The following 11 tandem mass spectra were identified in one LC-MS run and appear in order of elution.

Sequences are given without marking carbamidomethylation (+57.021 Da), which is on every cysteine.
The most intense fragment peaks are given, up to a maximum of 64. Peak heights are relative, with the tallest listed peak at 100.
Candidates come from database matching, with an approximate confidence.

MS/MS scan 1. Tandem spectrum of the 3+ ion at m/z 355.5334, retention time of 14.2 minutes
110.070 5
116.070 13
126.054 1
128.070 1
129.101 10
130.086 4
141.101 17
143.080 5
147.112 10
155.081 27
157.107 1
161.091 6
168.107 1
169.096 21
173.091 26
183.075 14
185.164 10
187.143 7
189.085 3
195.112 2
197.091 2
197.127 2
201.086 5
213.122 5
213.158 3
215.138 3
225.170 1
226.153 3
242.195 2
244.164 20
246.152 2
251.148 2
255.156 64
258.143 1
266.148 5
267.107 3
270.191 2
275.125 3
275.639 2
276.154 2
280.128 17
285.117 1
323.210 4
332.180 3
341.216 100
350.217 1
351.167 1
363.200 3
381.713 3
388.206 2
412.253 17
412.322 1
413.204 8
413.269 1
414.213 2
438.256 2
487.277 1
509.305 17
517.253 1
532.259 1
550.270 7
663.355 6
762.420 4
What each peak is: y1+ at 147.112 | y1-H2O+ at 129.101 | y4+ at 550.270 | y5+ at 663.355 | a2+ at 161.091 | imm H at 110.070 | y1-NH3+ at 130.086 | y6+ at 762.420 | b2+ at 189.085 | y6++ at 381.713 | y5++ at 332.180 | y4++ at 275.639 | y2+ at 276.154 | y7++ at 438.256 | y2-H2O+ at 258.143 | y4-H2O+ at 532.259
Possible sequences:
1. STLVIHHEK at M+1 [high, 90%]
Modifications: none

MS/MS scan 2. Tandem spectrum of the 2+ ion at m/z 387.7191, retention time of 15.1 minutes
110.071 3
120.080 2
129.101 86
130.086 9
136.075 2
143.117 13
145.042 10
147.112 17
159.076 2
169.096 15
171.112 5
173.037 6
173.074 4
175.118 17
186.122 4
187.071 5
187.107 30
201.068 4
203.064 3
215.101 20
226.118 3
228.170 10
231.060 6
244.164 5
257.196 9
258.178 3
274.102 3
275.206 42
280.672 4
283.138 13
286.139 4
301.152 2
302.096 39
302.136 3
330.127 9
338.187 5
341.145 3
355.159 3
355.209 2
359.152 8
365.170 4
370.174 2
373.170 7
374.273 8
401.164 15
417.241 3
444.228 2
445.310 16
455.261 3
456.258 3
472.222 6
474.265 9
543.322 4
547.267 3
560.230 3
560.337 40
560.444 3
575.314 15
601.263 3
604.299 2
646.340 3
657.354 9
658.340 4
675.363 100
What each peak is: y6+ at 675.363 | y1-H2O+ at 129.101 | y2+ at 275.206 | y5+ at 560.337 | int. DDA at 302.096 | a2+ at 187.107 | b2+ at 215.101 | y1+ at 147.112 | y4+ at 445.310 | b4+ at 401.164 | int. AV-CO at 143.117 | int. VK at 228.170 | y2-H2O+ at 257.196 | y6-H2O+ at 657.354 | b3+ at 330.127 | y1-NH3+ at 130.086 | y3+ at 374.273 | a4+ at 373.170 | int. DD at 231.060 | y6++ at 338.187 | int. AV at 171.112 | int. DA at 187.071 | int. DAV at 286.139 | y6-NH3+ at 658.340 | y5++ at 280.672 | int. DD-CO at 203.064 | a3+ at 302.136 | y2-NH3+ at 258.178 | int. DA-CO at 159.076
Possible sequences:
1. VDDAVKK [very high, 99%]
Modifications: none

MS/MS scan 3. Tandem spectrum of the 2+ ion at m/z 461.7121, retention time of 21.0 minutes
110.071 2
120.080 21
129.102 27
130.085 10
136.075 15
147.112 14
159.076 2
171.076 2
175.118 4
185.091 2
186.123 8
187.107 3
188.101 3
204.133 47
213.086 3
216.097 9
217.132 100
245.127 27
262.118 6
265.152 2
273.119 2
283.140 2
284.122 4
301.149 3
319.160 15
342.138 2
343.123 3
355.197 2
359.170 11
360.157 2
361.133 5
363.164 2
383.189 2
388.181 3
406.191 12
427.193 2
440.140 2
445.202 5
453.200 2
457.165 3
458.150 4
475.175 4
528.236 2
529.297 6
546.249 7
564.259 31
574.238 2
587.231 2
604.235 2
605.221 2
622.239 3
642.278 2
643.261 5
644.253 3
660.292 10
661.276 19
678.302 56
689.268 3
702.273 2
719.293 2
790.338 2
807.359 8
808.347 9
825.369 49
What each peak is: a2+ at 217.132 | y7+ at 678.302 | y8+ at 825.369 | y2+ at 204.133 | y6+ at 564.259 | b2+ at 245.127 | y1-H2O+ at 129.102 | imm F at 120.080 | y7-NH3+ at 661.276 | y3+ at 319.160 | y1+ at 147.112 | y4+ at 406.191 | b3+ at 359.170 | y7-H2O+ at 660.292 | y1-NH3+ at 130.085 | y8-NH3+ at 808.347 | int. NT at 216.097 | y2-H2O+ at 186.123 | y8-H2O+ at 807.359 | y6-H2O+ at 546.249 | int. FN at 262.118 | int. TGSD at 361.133 | y5-H2O+ at 445.202 | y3-H2O+ at 301.149 | y2-NH3+ at 187.107 | int. NT-CO at 188.101 | y4-H2O+ at 388.181 | b7+ at 719.293 | parent-NH3++ at 453.200 | b7-NH3+ at 702.273 | int. TG at 159.076 | int. NTG at 273.119 | int. FNT at 363.164
Possible sequences:
1. PFNTGSDGK [very high, 99%]
Modifications: none

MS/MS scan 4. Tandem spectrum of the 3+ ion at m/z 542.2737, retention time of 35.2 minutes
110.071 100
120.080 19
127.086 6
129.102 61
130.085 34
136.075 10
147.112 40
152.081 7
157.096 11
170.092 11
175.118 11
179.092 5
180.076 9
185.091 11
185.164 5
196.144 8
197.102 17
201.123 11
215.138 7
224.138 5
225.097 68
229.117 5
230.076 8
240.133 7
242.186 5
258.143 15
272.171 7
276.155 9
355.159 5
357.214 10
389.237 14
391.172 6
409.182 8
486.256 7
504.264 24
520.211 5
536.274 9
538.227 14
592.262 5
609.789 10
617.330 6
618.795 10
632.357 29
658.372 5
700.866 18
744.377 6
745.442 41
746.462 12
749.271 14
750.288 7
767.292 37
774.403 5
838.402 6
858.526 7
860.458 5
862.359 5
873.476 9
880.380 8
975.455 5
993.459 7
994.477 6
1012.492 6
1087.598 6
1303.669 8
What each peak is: imm H at 110.071 | b2+ at 225.097 | y1-H2O+ at 129.102 | y6+ at 745.442 | y1+ at 147.112 | b7+ at 767.292 | y1-NH3+ at 130.085 | y5+ at 632.357 | y4+ at 504.264 | y12++ at 700.866 | a2+ at 197.102 | y2-H2O+ at 258.143 | b5+ at 538.227 | y3+ at 389.237 | int. SP at 185.091 | int. SP-CO at 157.096 | int. DI-CO at 201.123 | int. LKD at 357.214 | b11-H2O++ at 609.789 | b11++ at 618.795 | y2+ at 276.155 | parent-H2O+++ at 536.274 | b4+ at 409.182 | y11+ at 1303.669 | b8+ at 880.380 | int. ND at 230.076 | y4-H2O+ at 486.256 | b9+ at 993.459 | y7+ at 858.526 | y9+ at 1087.598 | b4-H2O+ at 391.172 | y13++ at 744.377 | int. DI at 229.117 | int. LK at 242.186 | b5-H2O+ at 520.211 | b9-H2O+ at 975.455 | b8-H2O+ at 862.359
Possible sequences:
1. HSPSENDILKDIEK [very high, 99%]
Modifications: none

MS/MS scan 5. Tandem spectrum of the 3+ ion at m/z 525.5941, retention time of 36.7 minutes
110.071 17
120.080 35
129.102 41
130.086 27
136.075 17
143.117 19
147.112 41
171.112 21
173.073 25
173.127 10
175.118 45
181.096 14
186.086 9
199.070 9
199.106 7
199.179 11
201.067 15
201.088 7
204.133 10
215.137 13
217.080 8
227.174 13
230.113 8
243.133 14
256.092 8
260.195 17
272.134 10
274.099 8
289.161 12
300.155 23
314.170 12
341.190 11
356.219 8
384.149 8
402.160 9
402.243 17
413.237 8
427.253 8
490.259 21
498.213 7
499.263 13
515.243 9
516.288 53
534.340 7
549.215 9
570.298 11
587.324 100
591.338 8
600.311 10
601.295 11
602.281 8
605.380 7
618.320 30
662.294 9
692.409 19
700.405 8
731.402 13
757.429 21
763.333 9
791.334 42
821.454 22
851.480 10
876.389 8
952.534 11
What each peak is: y5+ at 587.324 | y4+ at 516.288 | y1+ at 175.118 | int. EGI at 300.155 | y7+ at 757.429 | y3+ at 402.243 | y4-NH3+ at 499.263 | y2+ at 289.161 | y5-NH3+ at 570.298 | y2-NH3+ at 272.134 | b4+ at 402.160 | b5+ at 515.243 | y6+ at 700.405 | b4-H2O+ at 384.149 | b6+ at 602.281 | b3-H2O+ at 256.092 | b3+ at 274.099 | b5-NH3+ at 498.213
Possible sequences:
1. N(+0.98)GTQLSSEGIANLNR [high, 95%]
Modifications: deamidation on N1

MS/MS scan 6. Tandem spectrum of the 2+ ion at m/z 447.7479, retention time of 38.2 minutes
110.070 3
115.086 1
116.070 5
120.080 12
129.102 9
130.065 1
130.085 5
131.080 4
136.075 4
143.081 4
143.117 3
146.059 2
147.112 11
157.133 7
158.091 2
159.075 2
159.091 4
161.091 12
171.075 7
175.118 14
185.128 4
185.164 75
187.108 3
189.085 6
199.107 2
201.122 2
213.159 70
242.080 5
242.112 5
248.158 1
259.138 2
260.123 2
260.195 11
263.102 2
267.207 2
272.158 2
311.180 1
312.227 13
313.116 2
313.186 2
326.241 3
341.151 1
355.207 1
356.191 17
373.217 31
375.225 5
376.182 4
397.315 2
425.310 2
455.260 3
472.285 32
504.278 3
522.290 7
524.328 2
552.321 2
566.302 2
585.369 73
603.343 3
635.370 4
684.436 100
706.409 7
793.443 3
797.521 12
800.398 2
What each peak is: a2+ at 161.091 | imm F at 120.080 | y2+ at 260.195 | y1+ at 147.112 | y1-H2O+ at 129.102 | y4+ at 522.290 | y6+ at 706.409 | b2-H2O+ at 171.075 | b2+ at 189.085 | y1-NH3+ at 130.085 | b3-H2O+ at 242.112 | y3+ at 375.225 | y5+ at 635.370 | y4-H2O+ at 504.278 | y7+ at 793.443 | b3+ at 260.123
Possible sequences:
1. TSAIFDLK [very high, 98%]
Modifications: none

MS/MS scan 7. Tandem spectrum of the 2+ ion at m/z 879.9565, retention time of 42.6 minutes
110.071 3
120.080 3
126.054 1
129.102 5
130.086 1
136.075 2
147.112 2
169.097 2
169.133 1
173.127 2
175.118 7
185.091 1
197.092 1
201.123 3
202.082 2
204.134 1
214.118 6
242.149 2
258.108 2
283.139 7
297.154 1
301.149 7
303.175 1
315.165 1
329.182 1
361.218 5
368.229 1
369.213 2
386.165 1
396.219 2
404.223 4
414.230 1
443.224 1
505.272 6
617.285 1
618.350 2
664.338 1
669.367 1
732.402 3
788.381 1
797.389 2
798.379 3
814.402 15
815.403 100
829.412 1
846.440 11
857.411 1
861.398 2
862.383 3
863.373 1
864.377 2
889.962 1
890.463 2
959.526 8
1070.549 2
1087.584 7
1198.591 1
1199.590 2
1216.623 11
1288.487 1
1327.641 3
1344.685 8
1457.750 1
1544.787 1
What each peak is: y10+ at 1216.623 | y7+ at 846.440 | y8+ at 959.526 | y11+ at 1344.685 | b3+ at 301.149 | y9+ at 1087.584 | y1+ at 175.118 | b3-H2O+ at 283.139 | b2+ at 214.118 | y4+ at 505.272 | y3+ at 404.223 | y11-NH3+ at 1327.641 | y6+ at 732.402 | b4-H2O+ at 396.219 | y10-NH3+ at 1199.590 | y5+ at 618.350 | y9-NH3+ at 1070.549 | y2+ at 303.175 | b2-NH3+ at 197.092 | y11-NH3++ at 664.338 | int. QEQ at 386.165 | y13+ at 1544.787 | int. NSLQ at 443.224 | y12+ at 1457.750 | int. SLQ at 329.182 | int. NSL at 315.165 | int. NSL-H2O at 297.154 | b4+ at 414.230 | y7-NH3+ at 829.412
Possible sequences:
1. VNSLQEQINNLTTQR at M+1 [very high, 99%]
Modifications: none

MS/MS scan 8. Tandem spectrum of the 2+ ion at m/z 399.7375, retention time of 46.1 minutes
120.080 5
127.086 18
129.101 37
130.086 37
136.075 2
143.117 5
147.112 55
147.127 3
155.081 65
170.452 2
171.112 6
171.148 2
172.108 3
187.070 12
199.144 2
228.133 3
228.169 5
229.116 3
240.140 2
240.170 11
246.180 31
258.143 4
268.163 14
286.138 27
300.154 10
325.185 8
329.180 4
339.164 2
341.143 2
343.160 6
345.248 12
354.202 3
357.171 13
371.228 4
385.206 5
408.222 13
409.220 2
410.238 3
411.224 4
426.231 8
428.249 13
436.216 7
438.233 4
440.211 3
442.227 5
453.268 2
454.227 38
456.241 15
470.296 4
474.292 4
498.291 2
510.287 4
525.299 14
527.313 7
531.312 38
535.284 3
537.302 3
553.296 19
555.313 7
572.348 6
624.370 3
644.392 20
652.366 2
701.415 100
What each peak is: y7+ at 701.415 | b2+ at 155.081 | y1+ at 147.112 | y5+ at 531.312 | b5+ at 454.227 | y1-NH3+ at 130.086 | y1-H2O+ at 129.101 | y2+ at 246.180 | int. GEV at 286.138 | y6+ at 644.392 | b6+ at 553.296 | a2+ at 127.086 | b3+ at 268.163 | a6+ at 525.299 | int. GE at 187.070 | y3+ at 345.248 | a3+ at 240.170 | int. IGE at 300.154 | a5+ at 426.231 | b4+ at 325.185 | b5-H2O+ at 436.216 | int. GI at 171.112 | int. GEVV at 385.206 | y2-H2O+ at 228.169 | int. GI-CO at 143.117 | y4+ at 474.292 | a7+ at 624.370 | int. GIG at 228.133 | b6-H2O+ at 535.284 | int. EV at 229.116 | int. VV-CO at 171.148 | int. VV at 199.144 | b7+ at 652.366
Possible sequences:
1. PGIGEVVK [very high, 99%]
Modifications: none

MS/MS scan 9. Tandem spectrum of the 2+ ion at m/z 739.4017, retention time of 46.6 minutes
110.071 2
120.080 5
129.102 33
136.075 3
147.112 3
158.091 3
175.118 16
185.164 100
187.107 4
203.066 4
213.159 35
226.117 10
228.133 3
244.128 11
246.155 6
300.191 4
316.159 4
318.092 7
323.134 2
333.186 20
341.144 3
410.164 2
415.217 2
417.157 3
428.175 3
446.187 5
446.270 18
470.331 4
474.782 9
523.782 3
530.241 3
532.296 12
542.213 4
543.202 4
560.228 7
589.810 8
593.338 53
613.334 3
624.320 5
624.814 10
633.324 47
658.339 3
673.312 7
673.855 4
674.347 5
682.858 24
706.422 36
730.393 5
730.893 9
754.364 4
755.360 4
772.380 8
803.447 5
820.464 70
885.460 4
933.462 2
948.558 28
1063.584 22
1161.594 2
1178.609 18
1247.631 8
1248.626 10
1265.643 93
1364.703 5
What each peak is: a2+ at 185.164 | y11+ at 1265.643 | y7+ at 820.464 | y5+ at 593.338 | y11++ at 633.324 | y6+ at 706.422 | b2+ at 213.159 | y8+ at 948.558 | y12++ at 682.858 | y9+ at 1063.584 | y3+ at 333.186 | y10+ at 1178.609 | y4+ at 446.270 | y1+ at 175.118 | y9++ at 532.296 | int. DK at 244.128 | y11-NH3++ at 624.814 | y11-NH3+ at 1248.626 | y8++ at 474.782 | parent-NH3++ at 730.893 | b7+ at 772.380 | y10++ at 589.810 | y11-H2O+ at 1247.631 | int. SDD at 318.092 | y2+ at 246.155 | int. SDDK at 446.187 | parent-H2O++ at 730.393 | imm F at 120.080 | y11-H2O++ at 624.320 | y12+ at 1364.703 | y12-NH3++ at 674.347 | int. SD at 203.066 | b3+ at 300.191 | y3-NH3+ at 316.159 | int. VS at 187.107 | b7-NH3+ at 755.360 | b7-H2O+ at 754.364 | y12-H2O++ at 673.855 | b8+ at 885.460 | b5+ at 530.241 | y9-NH3++ at 523.782 | b6+ at 658.339 | int. VSDD at 417.157 | y1-NH3+ at 158.091 | int. NI at 228.133 | y10-NH3+ at 1161.594 | b4+ at 415.217
Possible sequences:
1. LVSDDKNIFLSAR [very high, 99%]
Modifications: none

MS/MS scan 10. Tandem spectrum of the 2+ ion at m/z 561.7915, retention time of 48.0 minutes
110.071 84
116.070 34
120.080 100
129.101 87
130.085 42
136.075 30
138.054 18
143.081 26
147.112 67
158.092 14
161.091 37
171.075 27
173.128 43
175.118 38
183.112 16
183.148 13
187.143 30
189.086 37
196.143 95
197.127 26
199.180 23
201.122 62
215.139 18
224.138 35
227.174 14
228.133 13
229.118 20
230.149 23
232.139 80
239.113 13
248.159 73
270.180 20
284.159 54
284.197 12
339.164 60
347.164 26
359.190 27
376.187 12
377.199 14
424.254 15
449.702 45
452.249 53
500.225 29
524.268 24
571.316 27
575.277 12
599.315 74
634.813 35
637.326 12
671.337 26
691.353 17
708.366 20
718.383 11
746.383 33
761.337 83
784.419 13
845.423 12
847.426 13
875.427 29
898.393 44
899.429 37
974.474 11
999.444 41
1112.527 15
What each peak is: imm F at 120.080 | y1-H2O+ at 129.101 | b5+ at 599.315 | y2+ at 248.159 | y1+ at 147.112 | b3+ at 339.164 | b4+ at 452.249 | y1-NH3+ at 130.085 | b2-H2O+ at 224.138 | b6+ at 746.383 | b7+ at 875.427 | y3-H2O+ at 359.190 | y5+ at 671.337 | y4+ at 524.268 | y2-H2O+ at 230.149 | a4+ at 424.254 | y3+ at 377.199 | y6+ at 784.419 | a7+ at 847.426 | a6+ at 718.383
Possible sequences:
1. QLD(-18.01)LFFETK [high, 85%]
Modifications: dehydration on D3

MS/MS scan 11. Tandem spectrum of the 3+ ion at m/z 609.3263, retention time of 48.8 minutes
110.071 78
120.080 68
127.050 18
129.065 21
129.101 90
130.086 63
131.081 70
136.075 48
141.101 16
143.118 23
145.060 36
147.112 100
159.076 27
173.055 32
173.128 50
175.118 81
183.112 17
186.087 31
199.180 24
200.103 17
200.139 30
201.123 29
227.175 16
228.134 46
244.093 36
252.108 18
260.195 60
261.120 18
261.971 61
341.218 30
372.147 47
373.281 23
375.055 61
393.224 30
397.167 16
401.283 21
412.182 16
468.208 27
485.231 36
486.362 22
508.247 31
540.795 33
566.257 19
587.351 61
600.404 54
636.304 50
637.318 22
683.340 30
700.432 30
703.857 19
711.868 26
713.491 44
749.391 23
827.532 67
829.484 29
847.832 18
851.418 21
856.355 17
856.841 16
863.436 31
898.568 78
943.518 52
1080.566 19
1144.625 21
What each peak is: y1+ at 147.112 | y1-H2O+ at 129.101 | y8+ at 898.568 | y7+ at 827.532 | y1-NH3+ at 130.086 | y2+ at 260.195 | y5+ at 600.404 | b4+ at 372.147 | y6+ at 713.491 | a2+ at 145.060 | b3+ at 244.093 | b5+ at 485.231 | b2+ at 173.055 | int. LNL at 341.218 | b5-NH3+ at 468.208 | y3+ at 373.281 | y4+ at 486.362
Possible sequences:
1. N(+0.98)GAQLNGSGQANLNLLLK [high, 95%]
Modifications: deamidation on N1

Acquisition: Digestion enzyme: trypsin. Acquired on Orbitrap Exploris 480 with HCD.